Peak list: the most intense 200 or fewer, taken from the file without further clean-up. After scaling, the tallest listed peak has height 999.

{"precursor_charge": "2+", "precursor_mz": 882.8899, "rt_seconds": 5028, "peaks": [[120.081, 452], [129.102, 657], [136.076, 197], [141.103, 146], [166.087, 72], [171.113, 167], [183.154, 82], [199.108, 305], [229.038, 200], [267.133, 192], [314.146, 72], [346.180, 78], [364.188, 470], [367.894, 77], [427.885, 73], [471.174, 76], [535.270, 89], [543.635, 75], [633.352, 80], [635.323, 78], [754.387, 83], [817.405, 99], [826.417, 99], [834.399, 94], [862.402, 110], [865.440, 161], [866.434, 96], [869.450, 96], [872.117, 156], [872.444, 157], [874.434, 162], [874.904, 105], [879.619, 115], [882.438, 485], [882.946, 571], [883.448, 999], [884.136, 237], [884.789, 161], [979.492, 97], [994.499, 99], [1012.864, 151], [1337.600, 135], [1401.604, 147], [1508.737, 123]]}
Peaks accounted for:
Imm-F	120.081
y1	166.087
y2	267.133
y3-18	346.180
y3	364.188
b4	535.270
b12-64	1337.600
b12	1401.604
Peptide call: KQMFGNADM[+15.9949]NTFPTF (fairly confident)
Elemental formula: C78H113N19O24S2
Calculated mass: 1763.7647 Da
Precursor mass error: +0.3 ppm
Explained intensity: 20%
Bonds covered: 4 of 14
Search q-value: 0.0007
Source protein: ATP synthase peripheral stalk subunit F6, mitochondrial (ATP5PF, P18859)
Protein's organism: Homo sapiens
Precursor neutral mass: 1763.765 Da
Order taken from the database: K1-F4, G5-F12

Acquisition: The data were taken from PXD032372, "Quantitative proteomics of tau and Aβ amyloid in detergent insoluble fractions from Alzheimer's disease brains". organism=Homo sapiens. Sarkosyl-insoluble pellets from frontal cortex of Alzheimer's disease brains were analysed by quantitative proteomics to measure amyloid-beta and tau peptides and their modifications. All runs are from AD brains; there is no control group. Experimental condition: material: frontal cortex; clinical group: Alzheimer's disease. Digestion enzyme: Lys-N. For these measurements the instrument was Orbitrap Eclipse and fragmentation was done by HCD.